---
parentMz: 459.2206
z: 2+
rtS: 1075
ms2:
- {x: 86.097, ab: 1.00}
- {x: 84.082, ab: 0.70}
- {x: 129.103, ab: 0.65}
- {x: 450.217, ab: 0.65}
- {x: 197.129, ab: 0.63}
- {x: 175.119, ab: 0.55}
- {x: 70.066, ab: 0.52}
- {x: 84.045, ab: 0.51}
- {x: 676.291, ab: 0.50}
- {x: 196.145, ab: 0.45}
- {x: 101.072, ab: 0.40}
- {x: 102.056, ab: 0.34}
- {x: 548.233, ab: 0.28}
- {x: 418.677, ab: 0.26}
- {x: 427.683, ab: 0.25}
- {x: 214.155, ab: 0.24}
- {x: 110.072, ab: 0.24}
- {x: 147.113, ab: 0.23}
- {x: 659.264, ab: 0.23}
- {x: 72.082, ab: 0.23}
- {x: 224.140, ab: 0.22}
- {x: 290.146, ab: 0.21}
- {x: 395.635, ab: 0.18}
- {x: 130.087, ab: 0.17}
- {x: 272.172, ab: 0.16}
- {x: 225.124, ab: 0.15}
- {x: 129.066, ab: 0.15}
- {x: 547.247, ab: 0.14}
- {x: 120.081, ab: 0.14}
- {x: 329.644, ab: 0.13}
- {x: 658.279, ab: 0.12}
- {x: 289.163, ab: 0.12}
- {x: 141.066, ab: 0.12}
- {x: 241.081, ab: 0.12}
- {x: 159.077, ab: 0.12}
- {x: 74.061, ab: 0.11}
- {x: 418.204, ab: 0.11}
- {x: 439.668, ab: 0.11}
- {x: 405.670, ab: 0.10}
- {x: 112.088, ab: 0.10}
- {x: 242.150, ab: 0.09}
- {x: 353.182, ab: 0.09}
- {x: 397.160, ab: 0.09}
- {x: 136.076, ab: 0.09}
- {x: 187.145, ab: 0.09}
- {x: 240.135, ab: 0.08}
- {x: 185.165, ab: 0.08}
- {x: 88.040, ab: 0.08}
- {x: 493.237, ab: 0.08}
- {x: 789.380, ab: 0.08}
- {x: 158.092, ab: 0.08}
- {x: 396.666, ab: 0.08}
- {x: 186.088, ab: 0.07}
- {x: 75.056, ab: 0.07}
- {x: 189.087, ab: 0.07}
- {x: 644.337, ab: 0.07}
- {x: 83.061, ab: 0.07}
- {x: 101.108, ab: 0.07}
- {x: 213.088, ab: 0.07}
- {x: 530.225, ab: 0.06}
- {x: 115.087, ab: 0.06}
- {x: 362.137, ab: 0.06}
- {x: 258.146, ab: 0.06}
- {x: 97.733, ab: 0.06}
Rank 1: QLQEEDR
Posterior probability: 0.85
Elemental formula: C36H60N12O16 | Calculated mass: 916.4250 Da | Error: +1.8 ppm | Intensity explained: 46% | Cleavages seen: 5 of 6 | Neutral mass: 916.427 Da
Identified fragments: 84.045: immonium E-H2O; 86.097: immonium L/I; 88.040: immonium D; 101.072: a1; 102.056: immonium E; 112.088: immonium R-NH3; 158.092: y1-NH3; 175.119: y1; 214.155: a2; 224.140: b2-H2O; 225.124: b2-NH3; 242.150: b2; 290.146: y2; 329.644: y5-H2O^2; 353.182: b3-NH3; 450.217: precursor-H2O^2; 530.225: y4-H2O; 548.233: y4; 658.279: y5-H2O; 659.264: y5-NH3; 676.291: y5; 789.380: y6

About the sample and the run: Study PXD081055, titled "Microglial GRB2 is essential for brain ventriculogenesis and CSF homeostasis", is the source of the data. Species of origin: Mus musculus. Whole brain lysed in RIPA, reduced, alkylated, chloroform/methanol precipitated, LysC/trypsin digested, C18 desalted; nanoLC (nanoACQUITY C18, 180 min gradient) on Q Exactive Plus, data-dependent top-20 HCD, label-free quantification. Experimental condition: material: whole brain; genotype: wild type (Grb2 fl/fl control). Cleaved with trypsin. Peptides were fragmented with HCD and the spectra were recorded on Q Exactive Plus.